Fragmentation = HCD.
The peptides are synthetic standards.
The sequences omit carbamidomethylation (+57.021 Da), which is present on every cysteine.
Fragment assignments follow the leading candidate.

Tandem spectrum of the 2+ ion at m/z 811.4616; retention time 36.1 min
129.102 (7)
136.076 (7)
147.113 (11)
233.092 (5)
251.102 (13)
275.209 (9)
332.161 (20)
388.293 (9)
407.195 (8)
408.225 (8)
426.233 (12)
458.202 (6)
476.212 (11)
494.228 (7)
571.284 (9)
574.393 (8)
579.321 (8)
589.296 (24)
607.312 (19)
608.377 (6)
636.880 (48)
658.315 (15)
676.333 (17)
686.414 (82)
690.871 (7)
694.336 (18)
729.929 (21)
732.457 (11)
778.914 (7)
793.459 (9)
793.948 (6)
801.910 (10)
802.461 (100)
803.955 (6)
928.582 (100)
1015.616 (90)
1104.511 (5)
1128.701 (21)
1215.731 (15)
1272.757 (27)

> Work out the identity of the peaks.
  147.11 y1
  275.21 y2
  388.29 y3
  574.39 y5
  732.46 y7
  928.58 y9
  1015.62 y10
  1128.70 y11
  1215.73 y12
  608.38 y12(2+)
  1272.76 y13
  636.88 y13(2+)
  686.41 y14(2+)
  729.93 y15(2+)
  251.10 b2
  407.20 b4
  494.23 b5
  607.31 b6
  694.34 b7
  129.10 y1-18
  233.09 b2-18
  332.16 b3-18
  476.21 b5-18
  589.30 b6-18
  676.33 b7-18
  802.46 precursor-18(2+)
  136.08 imm. Y

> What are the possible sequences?
YSVGSLSPVSASVLKK (99%)

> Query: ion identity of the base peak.
m/z 802.461 is identified as precursor-18(2+), representing the whole peptide after loss of water.